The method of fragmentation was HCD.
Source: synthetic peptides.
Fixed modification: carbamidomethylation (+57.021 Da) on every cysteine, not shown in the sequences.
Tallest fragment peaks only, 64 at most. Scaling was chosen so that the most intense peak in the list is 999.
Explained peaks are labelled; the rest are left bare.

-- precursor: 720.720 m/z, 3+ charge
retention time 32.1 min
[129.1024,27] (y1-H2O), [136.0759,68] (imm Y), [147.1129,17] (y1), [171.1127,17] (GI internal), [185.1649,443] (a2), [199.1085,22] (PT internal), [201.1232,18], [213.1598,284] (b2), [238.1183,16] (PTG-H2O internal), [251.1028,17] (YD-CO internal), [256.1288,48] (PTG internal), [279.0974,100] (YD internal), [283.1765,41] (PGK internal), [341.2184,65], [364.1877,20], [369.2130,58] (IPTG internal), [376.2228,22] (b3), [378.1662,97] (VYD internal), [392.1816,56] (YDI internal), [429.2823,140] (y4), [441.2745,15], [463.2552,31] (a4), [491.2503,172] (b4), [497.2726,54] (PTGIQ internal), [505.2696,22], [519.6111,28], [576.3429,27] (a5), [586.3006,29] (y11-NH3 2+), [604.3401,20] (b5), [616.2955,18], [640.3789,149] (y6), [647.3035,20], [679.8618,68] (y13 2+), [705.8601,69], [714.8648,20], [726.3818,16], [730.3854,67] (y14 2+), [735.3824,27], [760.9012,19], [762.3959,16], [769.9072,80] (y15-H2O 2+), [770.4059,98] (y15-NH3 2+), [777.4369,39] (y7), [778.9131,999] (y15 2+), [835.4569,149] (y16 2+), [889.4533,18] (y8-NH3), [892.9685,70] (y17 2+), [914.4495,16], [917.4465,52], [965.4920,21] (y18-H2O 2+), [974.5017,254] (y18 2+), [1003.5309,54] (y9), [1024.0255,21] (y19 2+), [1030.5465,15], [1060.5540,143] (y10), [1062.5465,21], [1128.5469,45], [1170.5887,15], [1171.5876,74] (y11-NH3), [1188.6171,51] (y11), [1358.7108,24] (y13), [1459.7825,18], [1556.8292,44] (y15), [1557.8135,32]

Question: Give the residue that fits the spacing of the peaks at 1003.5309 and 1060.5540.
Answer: Observed difference: 57.0231. Matching residue: glycine (G). Residue mass: 57.0215.

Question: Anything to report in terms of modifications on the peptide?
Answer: The answer is no.

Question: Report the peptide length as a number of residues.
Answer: The peptide is 20 residues long.

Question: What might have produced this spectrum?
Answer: IVYDIPTGIQGPEHPNPGKK
Estimated confidence: near certain, 99%

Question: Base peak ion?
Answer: The annotation at m/z 778.9131 is y15 2+, which stands for the last 15 residues (PTGIQGPEHPNPGKK), charge 2+.

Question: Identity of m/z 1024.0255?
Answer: Ion y19 2+ is the peak at m/z 1024.0255: the last 19 residues (VYDIPTGIQGPEHPNPGKK), charge 2+.

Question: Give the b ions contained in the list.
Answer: b2, b3, b4 and b5.

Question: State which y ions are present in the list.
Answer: y1, y4, y6, y7, y9, y10, y11, y13, y14, y15, y16, y17, y18 and y19.